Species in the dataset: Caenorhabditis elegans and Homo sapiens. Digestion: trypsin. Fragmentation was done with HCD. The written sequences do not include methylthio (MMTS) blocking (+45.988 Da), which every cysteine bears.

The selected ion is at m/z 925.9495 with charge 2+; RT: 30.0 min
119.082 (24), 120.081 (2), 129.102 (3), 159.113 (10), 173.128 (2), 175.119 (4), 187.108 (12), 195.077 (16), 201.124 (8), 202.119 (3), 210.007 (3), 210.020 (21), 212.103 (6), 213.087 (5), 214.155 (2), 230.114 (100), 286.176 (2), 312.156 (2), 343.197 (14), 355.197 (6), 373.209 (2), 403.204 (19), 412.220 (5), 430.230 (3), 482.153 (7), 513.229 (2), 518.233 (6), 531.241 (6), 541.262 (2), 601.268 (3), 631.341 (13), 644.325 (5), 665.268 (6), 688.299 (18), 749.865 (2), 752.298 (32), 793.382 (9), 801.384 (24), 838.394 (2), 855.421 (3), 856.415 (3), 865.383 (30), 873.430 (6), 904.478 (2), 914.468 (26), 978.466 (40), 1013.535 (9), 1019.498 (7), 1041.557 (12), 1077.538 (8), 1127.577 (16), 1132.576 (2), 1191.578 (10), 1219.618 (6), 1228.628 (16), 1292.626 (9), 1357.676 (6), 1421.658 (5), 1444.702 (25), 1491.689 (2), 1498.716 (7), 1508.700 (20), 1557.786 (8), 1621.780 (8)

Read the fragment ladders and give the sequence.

The precursor at m/z 925.9495 with charge 2+ has a neutral mass of 1849.884 Da.

y ladder (C-terminus first), start = water + proton (19.018):
y1 175.119: +156.101 = R
y3 403.204: +228.085 = a gap that may be M + P, or N + N (this step gives no order)
y4 518.233: +115.029 = D
y5 665.268: +147.035 = M(+15.99)
y6 752.298: +87.030 = S
y7 865.383: +113.085 = L/I
y8 978.466: +113.083 = L/I
y9 1077.538: +99.072 = V
y10 1191.578: +114.040 = N
y11 1292.626: +101.048 = T
y12 1421.658: +129.032 = E
y13 1508.700: +87.042 = S
y14 1621.780: +113.080 = L/I
How far from the last y ion to MH+? 229.11 = a gap that may be Q + T (this step gives no order)

With a proton (1.007) as the starting point, the b ladder from the N-terminus reads:
b2 230.114: +229.107 = a gap that may be Q + T (this step gives no order)
b3 343.197: +113.083 = L/I
b4 430.230: +87.033 = S
b ion 873.430: +443.200 = a gap (residues unknown)

What the steps support is <229.107>LSETNVLLSM(ox)D<228.085>R; they leave the rest open. L = Leu or Ile.

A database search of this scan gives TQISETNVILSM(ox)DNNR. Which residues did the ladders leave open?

229.107: TQ, 229.106 by calculation
228.085: NN, 228.086 by calculation
Its calculated mass is 1849.884 Da, and the precursor gives 1849.884.

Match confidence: high, 99%
Peaks accounted for: {"230.11": "b2", "978.47": "y8", "752.30": "y6", "865.38": "y7", "914.47": "y8-CH4SO", "1444.70": "y13-CH4SO", "801.38": "y7-CH4SO", "1508.70": "y13", "403.20": "y3", "688.30": "y6-CH4SO", "1228.63": "y11-CH4SO", "1127.58": "y10-CH4SO", "343.20": "b3", "1191.58": "y10", "1292.63": "y11", "1013.54": "y9-CH4SO", "201.12": "IS internal", "1557.79": "y14-CH4SO", "1621.78": "y14", "1077.54": "y9", "1357.68": "y12-CH4SO", "665.27": "y5", "873.43": "b8", "518.23": "y4", "212.10": "b2-H2O", "213.09": "b2-NH3", "1421.66": "y12", "412.22": "b4-H2O", "175.12": "y1", "430.23": "b4", "202.12": "a2", "601.27": "y5-CH4SO", "855.42": "b8-H2O", "173.13": "IS-CO internal", "541.26": "b5-H2O"}